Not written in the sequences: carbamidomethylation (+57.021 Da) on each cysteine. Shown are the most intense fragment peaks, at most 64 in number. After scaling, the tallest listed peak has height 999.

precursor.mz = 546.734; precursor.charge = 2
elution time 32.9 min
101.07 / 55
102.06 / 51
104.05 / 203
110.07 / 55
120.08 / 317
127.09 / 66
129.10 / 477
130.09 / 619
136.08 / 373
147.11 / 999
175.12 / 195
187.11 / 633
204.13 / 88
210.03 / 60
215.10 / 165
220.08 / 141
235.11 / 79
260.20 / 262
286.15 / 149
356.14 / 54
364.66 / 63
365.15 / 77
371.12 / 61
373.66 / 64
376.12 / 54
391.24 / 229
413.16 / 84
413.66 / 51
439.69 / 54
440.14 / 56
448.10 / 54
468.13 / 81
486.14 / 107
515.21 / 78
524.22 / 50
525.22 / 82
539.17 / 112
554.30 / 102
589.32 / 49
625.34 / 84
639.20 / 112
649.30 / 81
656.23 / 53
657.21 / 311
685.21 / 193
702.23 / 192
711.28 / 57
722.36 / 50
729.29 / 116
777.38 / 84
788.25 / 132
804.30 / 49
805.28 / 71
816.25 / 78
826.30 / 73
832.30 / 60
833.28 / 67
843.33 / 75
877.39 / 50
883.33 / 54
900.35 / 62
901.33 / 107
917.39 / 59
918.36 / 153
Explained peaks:
- 147.11: y(1)
- 260.20: y(2)
- 391.24: y(3)
- 554.30: y(4)
- 625.34: y(5)
- 439.69: y(7)^2
- 215.10: b(2)
- 468.13: b(4)
- 539.17: b(5)
- 702.23: b(6)
- 833.28: b(7)
- 129.10: y(1)-H2O
- 130.09: y(1)-NH3
- 722.36: y(6)-NH3
- 685.21: b(6)-NH3
- 816.25: b(7)-NH3
- 187.11: a(2)
- 440.14: a(4)
- 805.28: a(7)
- 235.11: internal-AY
- 104.05: immonium M
- 136.08: immonium Y
Putative peptide: DVDNAYMIK with an aluminium ion in place of three protons (+23.958 Da) (unlocalised)
P(correct): 0.90
Lower-ranked matches: nothing close
Protein: Keratin, type II cytoskeletal 2 epidermal (KRT2, P35908)
Residues: 288-296
Protein's organism: Homo sapiens
Precursor neutral mass: 1091.453 Da

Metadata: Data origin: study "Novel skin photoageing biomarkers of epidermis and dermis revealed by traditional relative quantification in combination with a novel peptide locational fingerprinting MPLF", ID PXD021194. The sample analysed here came from Homo sapiens. Recorded for this sample: material: skin epidermis. Peptides were produced with trypsin as the protease. The peptide ions were fragmented by HCD; the mass spectrometer was Q Exactive.